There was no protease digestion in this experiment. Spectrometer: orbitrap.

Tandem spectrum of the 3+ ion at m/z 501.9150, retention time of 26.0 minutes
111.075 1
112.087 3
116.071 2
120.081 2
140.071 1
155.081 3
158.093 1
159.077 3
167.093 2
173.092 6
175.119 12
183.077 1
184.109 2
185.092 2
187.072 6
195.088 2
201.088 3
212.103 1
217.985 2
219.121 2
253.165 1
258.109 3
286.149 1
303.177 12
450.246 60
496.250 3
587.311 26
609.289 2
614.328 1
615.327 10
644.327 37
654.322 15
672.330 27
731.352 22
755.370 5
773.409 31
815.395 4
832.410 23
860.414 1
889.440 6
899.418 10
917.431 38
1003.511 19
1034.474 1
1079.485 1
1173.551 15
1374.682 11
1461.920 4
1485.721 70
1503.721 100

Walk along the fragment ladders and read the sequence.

Precursor neutral mass is 1502.723 Da (m/z 501.9150, charge state 3+).

y series read C-terminus first; origin at water plus a proton (19.018):
y1 175.119: +156.101 = R
y2 303.177: +128.058 = Q
y3 450.246: +147.069 = F
y4 587.311: +137.065 = H
y5 644.327: +57.016 = G
y6 731.352: +87.025 = S
y7 832.410: +101.058 = T
y9 1034.474: +202.064 = tentatively A + M, or C + V, or D + S, order unknown
y(n) 1374.682: +340.208 = a gap of unknown composition
From the final y ion to the full peptide (MH+): 129.05 = E

b ions read from the N-terminal end; the starting point is a proton (1.007):
b2 201.088: +200.081 = tentatively A + E, or C + P, order unknown
b(n) 672.330: +471.242 = a gap of unknown composition
b(n) 860.414: +188.084 = tentatively S + T, order unknown
b(n) 917.431: +57.017 = G

From b 201.088, y 1374.682 and the neutral mass: 71.03 = A
From b 201.088, y 1034.474 and the neutral mass: 269.18 = tentatively L/I + R, order unknown

From these steps alone: EA<gap 269.18><gap 202.064>TSGHFQR.

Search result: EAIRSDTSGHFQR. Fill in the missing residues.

269.18 Da is IR, whose residues add up to 269.185.
202.064 Da is SD, whose residues add up to 202.059.
The peptide's calculated mass is 1502.723 Da.

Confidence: firm, 99%
Identified fragments: 450.246 y3+ | 917.431 b9+ | 644.327 y5+ | 672.330 b6+ | 587.311 y4+ | 832.410 y7+ | 731.352 y6+ | 654.322 b6-H2O+ | 1173.551 y10-NH3+ | 303.177 y2+ | 175.119 y1+ | 1374.682 y12+ | 899.418 b9-H2O+ | 173.092 a2+ | 889.440 a9+ | 755.370 b7-H2O+ | 201.088 b2+ | 112.087 immonium R-NH3 | 195.088 int. GH | 167.093 int. GH-CO | 120.081 immonium F | 860.414 b8+ | 183.077 b2-H2O+ | 286.149 y2-NH3+ | 1034.474 y9+ | 158.093 y1-NH3+